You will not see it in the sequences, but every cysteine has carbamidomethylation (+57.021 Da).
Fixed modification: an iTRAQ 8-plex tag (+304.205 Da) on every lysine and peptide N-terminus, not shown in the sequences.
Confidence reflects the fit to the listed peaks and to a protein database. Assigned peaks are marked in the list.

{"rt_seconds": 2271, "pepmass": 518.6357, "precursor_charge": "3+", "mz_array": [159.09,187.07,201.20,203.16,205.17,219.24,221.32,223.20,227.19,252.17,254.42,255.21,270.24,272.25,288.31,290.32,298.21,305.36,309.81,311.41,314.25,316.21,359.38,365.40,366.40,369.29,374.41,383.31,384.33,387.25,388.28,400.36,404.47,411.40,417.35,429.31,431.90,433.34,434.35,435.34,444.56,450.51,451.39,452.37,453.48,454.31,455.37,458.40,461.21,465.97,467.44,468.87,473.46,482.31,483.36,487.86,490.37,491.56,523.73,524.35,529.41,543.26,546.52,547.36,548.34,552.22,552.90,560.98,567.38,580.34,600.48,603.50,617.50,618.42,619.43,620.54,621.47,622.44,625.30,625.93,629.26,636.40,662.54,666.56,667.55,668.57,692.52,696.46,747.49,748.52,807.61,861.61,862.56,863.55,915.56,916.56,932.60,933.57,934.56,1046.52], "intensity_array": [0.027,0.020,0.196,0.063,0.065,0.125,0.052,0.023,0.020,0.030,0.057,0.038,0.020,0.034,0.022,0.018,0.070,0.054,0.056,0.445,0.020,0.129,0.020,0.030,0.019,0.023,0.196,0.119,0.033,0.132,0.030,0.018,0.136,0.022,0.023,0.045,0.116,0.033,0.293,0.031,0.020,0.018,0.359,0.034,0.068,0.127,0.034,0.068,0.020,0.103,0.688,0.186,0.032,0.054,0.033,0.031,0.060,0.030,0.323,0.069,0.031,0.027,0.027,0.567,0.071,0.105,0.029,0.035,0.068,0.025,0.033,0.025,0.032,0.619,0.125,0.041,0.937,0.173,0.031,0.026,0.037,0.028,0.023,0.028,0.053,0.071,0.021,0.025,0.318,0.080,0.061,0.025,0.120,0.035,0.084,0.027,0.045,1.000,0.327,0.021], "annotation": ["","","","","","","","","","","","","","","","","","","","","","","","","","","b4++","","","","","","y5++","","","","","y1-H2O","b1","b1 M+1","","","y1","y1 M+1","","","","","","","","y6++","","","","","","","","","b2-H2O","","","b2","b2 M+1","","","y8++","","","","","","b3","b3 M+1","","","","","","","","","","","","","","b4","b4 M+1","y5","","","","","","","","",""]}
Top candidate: ELAETGPTK 65%

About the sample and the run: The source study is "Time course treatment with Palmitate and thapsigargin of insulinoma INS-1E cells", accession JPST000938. The biological material was derived from Rattus rattus. The sample: material: INS-1E insulinoma cells; strain: INS-1E. Digestion enzyme: trypsin. Instrument: LTQ Orbitrap Velos, CID. Expect fragment mass errors of up to 0.5 m/z.